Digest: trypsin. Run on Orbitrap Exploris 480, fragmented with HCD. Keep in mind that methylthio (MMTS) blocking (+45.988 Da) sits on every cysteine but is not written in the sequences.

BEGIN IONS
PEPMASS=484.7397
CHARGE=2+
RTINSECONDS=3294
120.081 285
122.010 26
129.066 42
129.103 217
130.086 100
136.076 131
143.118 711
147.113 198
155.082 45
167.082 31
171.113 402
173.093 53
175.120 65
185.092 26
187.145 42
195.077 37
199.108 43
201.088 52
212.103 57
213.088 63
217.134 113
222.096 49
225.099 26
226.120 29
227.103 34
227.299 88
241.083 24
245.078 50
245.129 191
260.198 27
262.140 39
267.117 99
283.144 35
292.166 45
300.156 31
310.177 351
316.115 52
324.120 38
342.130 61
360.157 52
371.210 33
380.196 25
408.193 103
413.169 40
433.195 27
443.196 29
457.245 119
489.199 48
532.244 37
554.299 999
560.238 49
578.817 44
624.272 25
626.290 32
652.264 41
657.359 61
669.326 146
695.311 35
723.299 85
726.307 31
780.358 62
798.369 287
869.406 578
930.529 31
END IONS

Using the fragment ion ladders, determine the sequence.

The 2+ precursor at m/z 484.7397 corresponds to a neutral mass of 967.465 Da.

y ions read from the C-terminal end; the starting point is water plus a proton (19.018):
y1 147.113: +128.095 = K
y2 310.177: +163.064 = Y
y3 457.245: +147.068 = F
y4 554.299: +97.054 = P
y5 669.326: +115.027 = D
y6 798.369: +129.043 = E
y7 869.406: +71.037 = A
From the end of the y ladder to the whole peptide (MH+): 99.07 = V

From the N-terminus, the b series, with one proton (1.007) as its origin:
b2 171.113: +170.106 = a gap that fits A + V, or G + L/I (order open)
b3 300.156: +129.043 = E

The spectrum matches VAEDPFYK, whose calculated mass is 967.465 Da.

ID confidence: 0.99
Labelled peaks: 554.299: y4+ | 143.118: a2+ | 869.406: y7+ | 171.113: b2+ | 310.177: y2+ | 798.369: y6+ | 120.081: imm(F) | 129.103: y1-H2O+ | 147.113: y1+ | 245.129: PF internal | 669.326: y5+ | 136.076: imm(Y) | 457.245: y3+ | 217.134: PF-CO internal | 408.193: PFY internal | 130.086: y1-NH3+ | 213.088: DP internal | 780.358: y6-H2O+ | 342.130: EDP internal | 173.093: AE-CO internal | 360.157: DPF internal | 316.115: AED internal | 201.088: AE internal | 245.078: ED internal | 489.199: EDPF internal | 292.166: y2-H2O+ | 413.169: AEDP internal | 324.120: EDP-H2O internal | 300.156: b3+ | 185.092: DP-CO internal